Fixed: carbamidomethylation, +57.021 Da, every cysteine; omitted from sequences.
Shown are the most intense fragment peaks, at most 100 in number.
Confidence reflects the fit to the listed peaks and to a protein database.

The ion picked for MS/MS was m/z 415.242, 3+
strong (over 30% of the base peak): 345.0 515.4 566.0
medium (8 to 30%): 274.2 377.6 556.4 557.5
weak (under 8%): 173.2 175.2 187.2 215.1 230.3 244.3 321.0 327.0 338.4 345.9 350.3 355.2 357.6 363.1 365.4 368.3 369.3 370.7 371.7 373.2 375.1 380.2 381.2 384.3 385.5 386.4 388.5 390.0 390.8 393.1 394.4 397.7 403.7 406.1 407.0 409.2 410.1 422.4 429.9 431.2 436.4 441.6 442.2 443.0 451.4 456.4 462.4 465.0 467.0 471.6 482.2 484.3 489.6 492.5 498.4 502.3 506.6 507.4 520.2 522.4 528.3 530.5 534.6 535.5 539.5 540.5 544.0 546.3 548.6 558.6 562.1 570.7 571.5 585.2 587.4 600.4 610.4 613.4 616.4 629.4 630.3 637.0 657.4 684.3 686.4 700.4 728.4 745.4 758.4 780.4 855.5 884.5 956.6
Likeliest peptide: LTKRNEEVVR
Estimated probability: 99%
Also possible: none
Molecular formula: C52H94N18O17 | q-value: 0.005 | From protein: Tax1-binding protein 3 (TAX1BP3, A0ABM5ENK2) | Species: Pogona vitticeps | Neutral mass: 1242.704 Da
Annotated peaks:
mz,ion
175.2,y1
215.1,b2
274.2,y2
377.6,y9^3
502.3,y4
515.4,y8^2
566.0,y9^2
613.4,b5
745.4,y6

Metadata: Species of origin: Pogona vitticeps. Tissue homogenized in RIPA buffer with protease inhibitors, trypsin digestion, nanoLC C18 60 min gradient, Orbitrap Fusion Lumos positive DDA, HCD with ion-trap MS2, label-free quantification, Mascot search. Proteins were cut into peptides with trypsin. Instrument = Orbitrap Fusion Lumos. Fragment tolerance: 0.5 m/z.